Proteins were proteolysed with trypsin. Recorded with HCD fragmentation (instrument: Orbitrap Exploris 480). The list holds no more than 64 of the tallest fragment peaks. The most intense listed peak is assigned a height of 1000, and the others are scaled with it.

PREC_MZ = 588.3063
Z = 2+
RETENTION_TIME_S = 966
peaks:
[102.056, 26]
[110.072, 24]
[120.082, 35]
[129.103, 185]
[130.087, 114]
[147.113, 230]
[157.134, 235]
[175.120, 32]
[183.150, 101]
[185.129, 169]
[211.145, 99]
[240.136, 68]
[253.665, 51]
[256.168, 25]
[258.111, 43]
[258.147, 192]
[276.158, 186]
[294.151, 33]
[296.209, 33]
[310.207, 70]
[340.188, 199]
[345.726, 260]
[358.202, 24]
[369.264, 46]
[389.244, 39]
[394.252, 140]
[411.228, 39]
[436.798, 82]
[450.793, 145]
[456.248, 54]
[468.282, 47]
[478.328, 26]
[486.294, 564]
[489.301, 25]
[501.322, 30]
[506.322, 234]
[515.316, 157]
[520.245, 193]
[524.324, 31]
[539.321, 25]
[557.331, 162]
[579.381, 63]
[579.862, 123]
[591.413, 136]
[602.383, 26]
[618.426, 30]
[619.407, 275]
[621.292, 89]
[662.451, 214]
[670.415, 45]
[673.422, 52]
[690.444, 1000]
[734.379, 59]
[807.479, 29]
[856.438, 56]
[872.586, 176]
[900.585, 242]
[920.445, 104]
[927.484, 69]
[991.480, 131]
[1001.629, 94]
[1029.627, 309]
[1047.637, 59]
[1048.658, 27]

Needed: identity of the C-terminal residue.
Lysine, K.

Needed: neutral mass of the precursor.
The value is 1174.598 Da, the product of (m/z − 1.00728) and 2.

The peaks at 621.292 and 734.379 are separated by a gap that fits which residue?
Gap of 113.087 observed, consistent with residue mass 113.084 for leucine or isoleucine (L/I).

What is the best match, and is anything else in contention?
ALAGEITPEM[+15.9949]K [confident, 99%]

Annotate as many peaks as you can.
immonium E 102.056, y1-H2O 129.103, y1-NH3 130.087, y1 147.113, a2 157.134, b2 185.129, b3 256.168, y2 294.151, y4-CH4SO 456.248, y4 520.245, y5 621.292, y6 734.379, y8 920.445, y9-CH4SO 927.484, y9 991.480
Apparently also in the isolation window: RLVHIAPLEK [z=2] - y2 276.158, b3 369.264, y3 389.244, y4 486.294, b4 506.322, y5 557.331, b5 619.407, y6 670.415, b6 690.444, y7 807.479, b8 900.585, b9 1029.627